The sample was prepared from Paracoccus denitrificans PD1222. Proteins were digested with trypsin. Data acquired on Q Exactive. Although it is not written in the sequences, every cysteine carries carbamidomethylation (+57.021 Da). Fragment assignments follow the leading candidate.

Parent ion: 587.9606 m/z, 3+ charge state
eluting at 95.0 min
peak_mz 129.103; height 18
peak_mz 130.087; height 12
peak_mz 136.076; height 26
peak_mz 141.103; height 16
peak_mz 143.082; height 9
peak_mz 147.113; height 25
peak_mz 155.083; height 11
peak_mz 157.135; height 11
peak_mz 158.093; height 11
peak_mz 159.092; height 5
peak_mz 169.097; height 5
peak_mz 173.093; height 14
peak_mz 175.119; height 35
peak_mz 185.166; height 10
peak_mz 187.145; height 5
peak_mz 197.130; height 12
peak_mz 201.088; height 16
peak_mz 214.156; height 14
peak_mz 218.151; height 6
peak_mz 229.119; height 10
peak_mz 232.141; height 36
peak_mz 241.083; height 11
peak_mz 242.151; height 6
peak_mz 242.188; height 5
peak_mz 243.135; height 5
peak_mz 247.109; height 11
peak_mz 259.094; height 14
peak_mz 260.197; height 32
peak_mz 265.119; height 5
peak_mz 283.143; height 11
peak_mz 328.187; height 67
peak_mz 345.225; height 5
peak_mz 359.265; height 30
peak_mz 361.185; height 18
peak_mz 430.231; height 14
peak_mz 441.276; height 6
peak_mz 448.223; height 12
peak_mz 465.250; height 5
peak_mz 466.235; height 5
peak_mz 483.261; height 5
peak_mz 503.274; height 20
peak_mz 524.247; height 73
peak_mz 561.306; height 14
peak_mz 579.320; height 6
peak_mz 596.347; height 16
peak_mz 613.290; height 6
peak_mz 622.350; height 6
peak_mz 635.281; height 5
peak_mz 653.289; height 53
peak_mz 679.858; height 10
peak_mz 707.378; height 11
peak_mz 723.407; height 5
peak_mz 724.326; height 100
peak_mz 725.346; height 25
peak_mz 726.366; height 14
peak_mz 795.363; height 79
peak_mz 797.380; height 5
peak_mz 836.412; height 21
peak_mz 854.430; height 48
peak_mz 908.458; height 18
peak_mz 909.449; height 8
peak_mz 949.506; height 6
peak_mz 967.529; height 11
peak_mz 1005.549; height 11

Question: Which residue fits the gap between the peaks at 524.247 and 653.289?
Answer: Delta = 129.042; match: glutamate (E) (residue mass 129.043).

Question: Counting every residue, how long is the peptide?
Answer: The peptide is 16 residues long.

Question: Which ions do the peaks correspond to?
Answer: 136.076 = Y immonium, 143.082 = internal AA, 155.083 = internal GP, 158.093 = y1-NH3, 173.093 = internal AE-CO, 175.119 = y1, 201.088 = internal AE, 214.156 = a2, 232.141 = y2, 241.083 = internal EE-H2O, 242.151 = b2, 243.135 = internal LE, 259.094 = internal EE, 361.185 = y3, 465.250 = b5-H2O, 466.235 = b5-NH3, 483.261 = b5, 524.247 = y4, 579.320 = b6-NH3, 596.347 = b6, 635.281 = y5-H2O, 653.289 = y5, 707.378 = b7-H2O, 724.326 = y6, 795.363 = y7, 836.412 = b8-H2O, 854.430 = b8, 908.458 = y8, 949.506 = b9-H2O

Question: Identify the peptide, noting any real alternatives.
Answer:
* QIGPSLEELAAEYEGR, probability 99%

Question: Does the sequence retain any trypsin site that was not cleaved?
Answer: The peptide contains none.

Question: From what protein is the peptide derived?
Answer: Thioredoxin (Pden_2793, A1B5T3), residues 37 to 52.

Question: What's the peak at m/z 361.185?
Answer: It is y3 at m/z 361.185: the last 3 residues (EGR), charge 1+.